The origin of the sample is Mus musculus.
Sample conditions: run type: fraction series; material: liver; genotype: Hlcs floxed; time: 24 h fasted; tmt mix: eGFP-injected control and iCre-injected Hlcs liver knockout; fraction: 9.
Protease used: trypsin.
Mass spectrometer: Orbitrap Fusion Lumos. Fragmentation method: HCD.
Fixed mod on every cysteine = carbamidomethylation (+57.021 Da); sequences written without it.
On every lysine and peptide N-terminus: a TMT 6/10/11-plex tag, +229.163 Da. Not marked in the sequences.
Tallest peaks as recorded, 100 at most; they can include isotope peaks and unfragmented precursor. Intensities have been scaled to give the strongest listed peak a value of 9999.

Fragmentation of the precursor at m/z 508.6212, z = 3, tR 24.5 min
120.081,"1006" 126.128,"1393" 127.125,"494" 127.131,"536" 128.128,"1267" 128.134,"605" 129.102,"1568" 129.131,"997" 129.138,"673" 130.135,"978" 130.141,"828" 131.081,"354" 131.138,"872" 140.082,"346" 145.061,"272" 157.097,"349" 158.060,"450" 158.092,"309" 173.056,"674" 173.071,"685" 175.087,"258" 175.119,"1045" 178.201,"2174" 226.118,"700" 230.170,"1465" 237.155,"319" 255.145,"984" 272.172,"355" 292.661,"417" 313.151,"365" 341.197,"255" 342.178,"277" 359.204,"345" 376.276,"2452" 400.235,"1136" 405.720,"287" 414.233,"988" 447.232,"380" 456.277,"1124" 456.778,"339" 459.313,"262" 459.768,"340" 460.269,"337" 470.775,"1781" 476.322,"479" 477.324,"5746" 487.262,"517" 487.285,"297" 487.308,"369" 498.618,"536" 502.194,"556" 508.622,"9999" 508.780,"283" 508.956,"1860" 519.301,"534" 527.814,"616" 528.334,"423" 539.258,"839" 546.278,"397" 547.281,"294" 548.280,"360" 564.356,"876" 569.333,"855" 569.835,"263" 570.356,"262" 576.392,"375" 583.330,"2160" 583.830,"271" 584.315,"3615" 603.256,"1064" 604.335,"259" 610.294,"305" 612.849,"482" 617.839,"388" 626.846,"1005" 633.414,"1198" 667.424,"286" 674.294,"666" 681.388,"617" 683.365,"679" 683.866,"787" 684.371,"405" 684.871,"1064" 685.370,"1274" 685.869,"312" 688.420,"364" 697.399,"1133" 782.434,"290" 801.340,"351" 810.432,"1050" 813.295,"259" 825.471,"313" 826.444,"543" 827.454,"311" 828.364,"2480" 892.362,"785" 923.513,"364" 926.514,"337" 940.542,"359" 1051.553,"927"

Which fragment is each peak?
175.119 → y1+
272.172 → y2+
359.204 → y3+
487.262 → y4+
584.315 → y5+
292.661 → y5++
697.399 → y6+
826.444 → y7+
1051.553 → y9+
604.335 → y10++
237.155 → b2++
570.356 → b3+
414.233 → b5++
940.542 → b6+
470.775 → b6++
519.301 → b7++
583.330 → b8++
626.846 → b9++
158.092 → y1-NH3+
255.145 → y2-NH3+
341.197 → y3-H2O+
342.178 → y3-NH3+
456.277 → b2-NH3+
681.388 → b4-NH3+
810.432 → b5-NH3+
405.720 → b5-NH3++
923.513 → b6-NH3+
617.839 → b9-H2O++
508.622 → p+++
313.151 → internal PQS
230.170 → tag ion
126.128 → reporter ion
127.125 → reporter ion
127.131 → reporter ion
128.128 → reporter ion
128.134 → reporter ion
129.131 → reporter ion
129.138 → reporter ion
130.135 → reporter ion
130.141 → reporter ion
131.138 → reporter ion
508.956 → p+++ isotope
583.830 → b8++ isotope
827.454 → y7+ isotope

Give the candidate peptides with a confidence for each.
SRPQELPQSPR [confident, 99%]

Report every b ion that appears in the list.
b2, b3, b5, b6, b7, b8 and b9.

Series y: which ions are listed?
y1, y2, y3, y4, y5, y6, y7, y9 and y10.

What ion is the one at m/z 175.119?
m/z 175.119 corresponds to y1+, i.e. the last residue (R), charge 1+.

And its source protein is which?
Ubiquitin carboxyl-terminal hydrolase MINDY-1 (Mindy1, Q76LS9), residues 95 to 105.